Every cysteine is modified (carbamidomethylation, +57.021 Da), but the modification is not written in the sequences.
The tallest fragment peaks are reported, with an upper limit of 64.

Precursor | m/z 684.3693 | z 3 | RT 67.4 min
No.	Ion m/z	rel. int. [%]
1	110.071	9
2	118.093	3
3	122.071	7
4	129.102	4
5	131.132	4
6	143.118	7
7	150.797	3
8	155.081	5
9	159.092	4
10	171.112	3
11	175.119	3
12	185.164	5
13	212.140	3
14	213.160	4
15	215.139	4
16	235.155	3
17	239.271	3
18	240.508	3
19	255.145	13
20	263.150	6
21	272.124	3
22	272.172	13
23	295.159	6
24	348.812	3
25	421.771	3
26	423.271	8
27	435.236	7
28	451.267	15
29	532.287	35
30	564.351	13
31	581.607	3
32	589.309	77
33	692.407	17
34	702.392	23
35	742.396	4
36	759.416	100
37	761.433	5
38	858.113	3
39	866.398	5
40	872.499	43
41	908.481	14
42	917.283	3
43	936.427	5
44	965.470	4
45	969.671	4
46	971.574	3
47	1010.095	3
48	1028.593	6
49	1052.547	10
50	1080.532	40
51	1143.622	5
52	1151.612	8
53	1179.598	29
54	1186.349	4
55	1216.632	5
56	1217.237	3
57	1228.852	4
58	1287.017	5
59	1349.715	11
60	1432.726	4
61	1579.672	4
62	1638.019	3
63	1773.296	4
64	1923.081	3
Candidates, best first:
#1 ITVHLQSEN[+0.9840]GVLGLGPYPR, high
Elemental formula: C92H147N25O28
Calculated monoisotopic mass: 2050.0847 Da
Intensity explained: 81%
Organism: Homo sapiens
Observed mass: 2050.086 Da
Residues the ladder does not order: I1-T2, V3-H4, S7-E8
Labelled peaks:
175.119: y1 +R
272.172: y2 +P
435.236: y3 +Y
532.287: y4 +P
589.309: y5 +G
295.159: y5(2+)
702.392: y6 +L
759.416: y7 +G
872.499: y8 +L
971.574: y9 +V
1028.593: y10 +G
1143.622: y11 +N[+0.9840]
215.139: b2 +IT
451.267: b4 +VH
564.351: b5 +L
692.407: b6 +Q
908.481: b8 +SE
1080.532: b10 +N[+0.9840]G
1179.598: b11 +V
1349.715: b13 +LG
255.145: y2-17
742.396: y7-17
761.433: b7-18
423.271: a4
1151.612: a11
143.118: int. LG-28
155.081: int. GP
171.112: int. LG
185.164: int. VL-28
213.160: int. VL
272.124: int. N[+0.9840]GV
110.071: H immonium

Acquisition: Sample from Homo sapiens. Peptides were fragmented with HCD.